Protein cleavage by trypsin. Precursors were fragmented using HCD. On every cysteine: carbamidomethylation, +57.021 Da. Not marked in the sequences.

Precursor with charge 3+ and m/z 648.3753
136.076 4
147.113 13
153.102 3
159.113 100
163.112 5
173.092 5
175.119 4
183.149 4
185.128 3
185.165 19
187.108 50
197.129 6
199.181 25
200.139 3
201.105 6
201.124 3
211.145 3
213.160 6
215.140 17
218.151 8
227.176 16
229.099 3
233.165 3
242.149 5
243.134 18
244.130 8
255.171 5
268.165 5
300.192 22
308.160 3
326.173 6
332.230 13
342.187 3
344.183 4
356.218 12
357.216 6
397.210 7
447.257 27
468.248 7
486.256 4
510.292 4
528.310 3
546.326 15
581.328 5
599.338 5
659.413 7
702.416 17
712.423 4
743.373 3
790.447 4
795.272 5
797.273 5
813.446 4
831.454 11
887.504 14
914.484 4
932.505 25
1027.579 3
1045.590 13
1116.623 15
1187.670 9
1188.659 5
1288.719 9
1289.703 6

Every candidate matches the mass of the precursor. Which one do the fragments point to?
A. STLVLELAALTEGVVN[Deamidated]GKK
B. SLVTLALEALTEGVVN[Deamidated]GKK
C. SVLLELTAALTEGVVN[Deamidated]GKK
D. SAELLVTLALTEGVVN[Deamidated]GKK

Option C.

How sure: 0.99
Annotation:
a(2) 159.11
b(2) 187.11
y(4) 447.26
y(9) 932.51
int LL-CO 199.18
b(3) 300.19
int VL-CO 185.17
int LE 243.13
y(7) 702.42
int LT 215.14
int LL 227.18
y(5) 546.33
y(11) 1116.62
y(1) 147.11
y(10) 1045.59
y(3) 332.23
int LLE 356.22
y(8) 831.45
y(13) 1288.72
y(12) 1187.67
int TAA 244.13
int VL 213.16
int LTAA 357.22
int ELT-H2O 326.17
int LT-H2O 197.13
int TA 173.09
int ELT 344.18
y(8)-H2O 813.45
y(10)-H2O 1027.58
int AL 185.13